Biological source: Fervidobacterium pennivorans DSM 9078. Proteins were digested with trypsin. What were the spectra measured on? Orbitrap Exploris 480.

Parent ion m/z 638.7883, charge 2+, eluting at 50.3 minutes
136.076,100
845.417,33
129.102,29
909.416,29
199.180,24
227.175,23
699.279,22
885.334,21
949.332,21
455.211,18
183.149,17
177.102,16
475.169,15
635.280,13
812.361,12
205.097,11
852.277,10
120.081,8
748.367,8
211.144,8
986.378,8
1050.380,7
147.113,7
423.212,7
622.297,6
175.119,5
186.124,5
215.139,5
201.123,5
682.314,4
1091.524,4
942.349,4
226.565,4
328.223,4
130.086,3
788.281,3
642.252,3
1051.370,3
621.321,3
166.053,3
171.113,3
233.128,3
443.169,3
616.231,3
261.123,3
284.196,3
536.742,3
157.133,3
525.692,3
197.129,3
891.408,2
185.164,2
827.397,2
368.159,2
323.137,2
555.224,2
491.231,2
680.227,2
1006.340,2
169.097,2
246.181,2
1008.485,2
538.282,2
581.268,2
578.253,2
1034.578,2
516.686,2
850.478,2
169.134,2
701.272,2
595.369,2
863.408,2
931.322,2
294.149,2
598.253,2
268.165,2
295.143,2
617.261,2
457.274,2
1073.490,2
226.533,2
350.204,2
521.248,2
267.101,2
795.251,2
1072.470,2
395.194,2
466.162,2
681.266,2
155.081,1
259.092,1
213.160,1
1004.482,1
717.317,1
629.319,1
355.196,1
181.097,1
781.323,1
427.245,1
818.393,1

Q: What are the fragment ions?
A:
  147.113 y_1
  294.149 y_2
  395.194 y_3
  555.224 y_4
  642.252 y_5
  699.279 y_6
  812.361 y_7
  909.416 y_8
  455.211 y_8^2+
  1072.470 y_9
  536.742 y_9^2+
  205.097 b_2
  368.159 b_3
  129.102 y_1-18
  130.086 y_1-17
  635.280 y_6-64
  681.266 y_6-18
  748.367 y_7-64
  845.417 y_8-64
  891.408 y_8-18
  423.212 y_8-64^2+
  1008.485 y_9-64
  177.102 a_2
  268.165 int(PLG)
  355.196 int(PLGS)
  120.081 imm. F
  136.076 imm. Y

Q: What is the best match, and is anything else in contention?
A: GFYPLGSC(cam)TM(ox)K (99%)

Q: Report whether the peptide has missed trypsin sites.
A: The peptide contains none.

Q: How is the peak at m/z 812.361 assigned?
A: The ion at m/z 812.361 is y_7, corresponding to the last 7 residues (LGSCTMK), charge 1+.

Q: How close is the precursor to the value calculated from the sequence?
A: Compared with the calculated m/z (638.7887), the error amounts to -0.6 ppm.

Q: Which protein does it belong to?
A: Probable glycine dehydrogenase (decarboxylating) subunit 2 (gcvPB, H9UCE6), residues 65 to 75.